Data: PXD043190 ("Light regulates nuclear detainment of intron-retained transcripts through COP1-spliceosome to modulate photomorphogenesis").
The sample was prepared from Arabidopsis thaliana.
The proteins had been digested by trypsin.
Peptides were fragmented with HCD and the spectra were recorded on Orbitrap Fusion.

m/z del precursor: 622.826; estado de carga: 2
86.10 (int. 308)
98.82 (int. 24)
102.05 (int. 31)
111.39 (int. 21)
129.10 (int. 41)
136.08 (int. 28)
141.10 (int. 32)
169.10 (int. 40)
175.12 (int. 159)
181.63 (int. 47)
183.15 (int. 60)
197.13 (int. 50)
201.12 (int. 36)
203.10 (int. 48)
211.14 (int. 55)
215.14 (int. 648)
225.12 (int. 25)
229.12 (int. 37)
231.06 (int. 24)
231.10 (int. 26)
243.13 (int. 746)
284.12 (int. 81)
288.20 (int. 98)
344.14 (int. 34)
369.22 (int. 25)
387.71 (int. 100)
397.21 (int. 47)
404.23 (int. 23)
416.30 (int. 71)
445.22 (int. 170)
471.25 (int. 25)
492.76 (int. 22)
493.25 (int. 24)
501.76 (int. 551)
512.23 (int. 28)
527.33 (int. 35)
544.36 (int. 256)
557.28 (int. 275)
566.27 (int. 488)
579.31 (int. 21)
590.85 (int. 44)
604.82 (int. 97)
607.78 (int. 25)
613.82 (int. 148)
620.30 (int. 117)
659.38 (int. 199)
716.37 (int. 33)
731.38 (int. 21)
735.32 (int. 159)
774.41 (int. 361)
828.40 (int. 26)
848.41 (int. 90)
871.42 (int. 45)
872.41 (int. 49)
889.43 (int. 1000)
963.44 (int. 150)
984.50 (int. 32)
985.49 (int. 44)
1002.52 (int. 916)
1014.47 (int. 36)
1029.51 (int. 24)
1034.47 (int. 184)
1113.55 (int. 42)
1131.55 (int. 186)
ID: LEIDDDQKLR
Confidence: 99%
Elemental formula: C52H89N15O20 | Monoisotopic mass: 1243.6408 Da | Share of listed intensity explained: 73% | Bond coverage: 8 of 9 | Precursor neutral mass: 1243.637 Da | Stretches of unproven order: L1-E2
Assigned peaks: {"L/I immonium": 86.10, "E immonium": 102.05, "y1": 175.12, "int(ID-CO)": 201.12, "a2": 215.14, "b2-H2O": 225.12, "int(ID)": 229.12, "int(DD)": 231.06, "b2": 243.13, "y2": 288.20, "int(IDD)": 344.14, "y6^2": 387.71, "y3": 416.30, "y7^2": 445.22, "b4": 471.25, "y8-H2O^2": 492.76, "y8-NH3^2": 493.25, "y8^2": 501.76, "y4-NH3": 527.33, "y4": 544.36, "y9-H2O^2": 557.28, "precursor-H2O^2": 613.82, "y5": 659.38, "y6": 774.41, "y7-H2O": 871.42, "y7-NH3": 872.41, "y7": 889.43, "y8-H2O": 984.50, "y8-NH3": 985.49, "y8": 1002.52, "y9-H2O": 1113.55}